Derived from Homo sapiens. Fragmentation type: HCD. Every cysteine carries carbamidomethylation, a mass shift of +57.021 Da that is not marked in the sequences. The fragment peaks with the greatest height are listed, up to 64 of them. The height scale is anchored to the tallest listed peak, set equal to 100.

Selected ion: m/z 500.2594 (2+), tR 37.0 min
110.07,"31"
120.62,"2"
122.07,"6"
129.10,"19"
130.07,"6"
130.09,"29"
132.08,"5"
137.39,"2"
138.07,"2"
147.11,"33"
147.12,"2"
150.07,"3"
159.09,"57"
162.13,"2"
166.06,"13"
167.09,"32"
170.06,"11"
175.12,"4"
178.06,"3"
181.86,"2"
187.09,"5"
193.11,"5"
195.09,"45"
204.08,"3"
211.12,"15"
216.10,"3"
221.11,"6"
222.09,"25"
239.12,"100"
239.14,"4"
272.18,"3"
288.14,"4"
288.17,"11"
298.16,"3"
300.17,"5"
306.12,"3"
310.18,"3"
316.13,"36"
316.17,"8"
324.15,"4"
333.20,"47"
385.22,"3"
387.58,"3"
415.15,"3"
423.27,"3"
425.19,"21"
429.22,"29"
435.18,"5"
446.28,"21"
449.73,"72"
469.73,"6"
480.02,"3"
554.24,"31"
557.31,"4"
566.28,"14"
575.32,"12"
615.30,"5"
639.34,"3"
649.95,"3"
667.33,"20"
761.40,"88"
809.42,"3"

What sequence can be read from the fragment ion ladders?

The neutral mass is 998.504 Da for the 2+ precursor at m/z 500.2594.

y series from the C-terminal end, starting value H2O + H+ (19.018):
y1 147.11: +128.09 = K
y2 333.20: +186.09 = W
y3 446.28: +113.08 = L/I
y4 575.32: +129.04 = E
y5 761.40: +186.08 = W
Last y ion to whole peptide (MH+): 238.11 = tentatively H + T, order unknown

For the b series, read from the N-terminus and start from a proton (1.007):
b2 239.12: +238.11 = tentatively H + T, order unknown
b3 425.19: +186.07 = W
b4 554.24: +129.05 = E
From the end of the b ladder to the whole peptide (MH+, less water): 427.26 = a gap (residues unknown)

These steps get as far as {238.11}WELWK, leaving the gaps open. Read L as L or I.

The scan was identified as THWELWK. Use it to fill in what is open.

- TH: calculated 238.107, observed 238.11
Its calculated mass is 998.497 Da, and the precursor gives 998.504.

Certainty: 0.99
Peak annotations: 147.11 y1 | 333.20 y2 | 446.28 y3 | 575.32 y4 | 761.40 y5 | 449.73 y6++ | 239.12 b2 | 425.19 b3 | 554.24 b4 | 129.10 y1-H2O | 130.09 y1-NH3 | 316.17 y2-NH3 | 557.31 y4-H2O | 221.11 b2-H2O | 211.12 a2 | 300.17 int LW | 316.13 int WE | 324.15 int HW | 429.22 int WEL | 566.28 int HWEL | 615.30 int WELW | 110.07 immonium H | 159.09 immonium W